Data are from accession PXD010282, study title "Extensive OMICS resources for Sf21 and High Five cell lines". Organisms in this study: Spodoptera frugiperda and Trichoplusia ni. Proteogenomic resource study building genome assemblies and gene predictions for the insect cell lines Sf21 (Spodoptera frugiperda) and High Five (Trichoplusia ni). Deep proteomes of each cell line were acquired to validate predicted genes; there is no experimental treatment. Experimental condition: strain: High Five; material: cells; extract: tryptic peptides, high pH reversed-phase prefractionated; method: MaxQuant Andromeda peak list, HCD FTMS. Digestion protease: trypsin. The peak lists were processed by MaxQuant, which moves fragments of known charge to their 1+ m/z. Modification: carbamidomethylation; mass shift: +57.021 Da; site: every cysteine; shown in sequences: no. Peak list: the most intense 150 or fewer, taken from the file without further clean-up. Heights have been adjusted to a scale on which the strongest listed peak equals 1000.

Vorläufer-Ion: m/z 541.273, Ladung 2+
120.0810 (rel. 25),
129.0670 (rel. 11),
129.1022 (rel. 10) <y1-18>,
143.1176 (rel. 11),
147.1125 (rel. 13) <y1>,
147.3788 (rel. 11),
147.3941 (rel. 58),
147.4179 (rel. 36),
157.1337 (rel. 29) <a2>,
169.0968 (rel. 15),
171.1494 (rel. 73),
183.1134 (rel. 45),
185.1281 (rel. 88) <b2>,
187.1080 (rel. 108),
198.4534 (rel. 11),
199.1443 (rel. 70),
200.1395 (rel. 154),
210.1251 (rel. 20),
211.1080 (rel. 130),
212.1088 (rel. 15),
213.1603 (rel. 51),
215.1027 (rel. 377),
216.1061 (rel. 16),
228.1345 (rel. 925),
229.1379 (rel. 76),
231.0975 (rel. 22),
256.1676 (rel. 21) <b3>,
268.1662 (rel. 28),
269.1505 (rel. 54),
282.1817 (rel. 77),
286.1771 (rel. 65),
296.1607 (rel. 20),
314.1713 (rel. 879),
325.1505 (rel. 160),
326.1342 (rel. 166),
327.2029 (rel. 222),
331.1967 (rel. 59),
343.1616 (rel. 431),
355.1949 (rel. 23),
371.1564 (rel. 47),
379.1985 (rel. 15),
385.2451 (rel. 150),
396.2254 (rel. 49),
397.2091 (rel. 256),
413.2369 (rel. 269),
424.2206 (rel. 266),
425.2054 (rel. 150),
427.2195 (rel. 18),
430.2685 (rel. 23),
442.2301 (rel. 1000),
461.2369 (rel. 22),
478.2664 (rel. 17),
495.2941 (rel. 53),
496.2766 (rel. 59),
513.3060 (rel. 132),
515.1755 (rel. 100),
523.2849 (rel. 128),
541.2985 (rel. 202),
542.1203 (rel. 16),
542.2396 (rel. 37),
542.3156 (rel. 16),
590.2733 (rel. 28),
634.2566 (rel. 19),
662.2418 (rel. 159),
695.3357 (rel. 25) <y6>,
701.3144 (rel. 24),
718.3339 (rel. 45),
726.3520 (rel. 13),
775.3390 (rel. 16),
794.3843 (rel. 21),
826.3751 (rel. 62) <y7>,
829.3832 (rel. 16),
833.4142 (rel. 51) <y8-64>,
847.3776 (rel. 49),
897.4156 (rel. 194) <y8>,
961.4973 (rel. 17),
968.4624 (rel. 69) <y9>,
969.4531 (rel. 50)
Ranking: {"IAAMNM[Oxidation]SLSK": 0.85, "other": 0.15}
Molecular formula: C44H80N12O15S2
Calculated mass: 1080.5308 Da
Cleavages seen: 5 of 9
Protein match: Pescadillo homolog (LOC113491694, A0A7E5V8J5)
Protein positions: 275-284
Organism: Trichoplusia ni
Neutral mass: 1080.531 Da
Order not fixed by the main ion series: N5-S9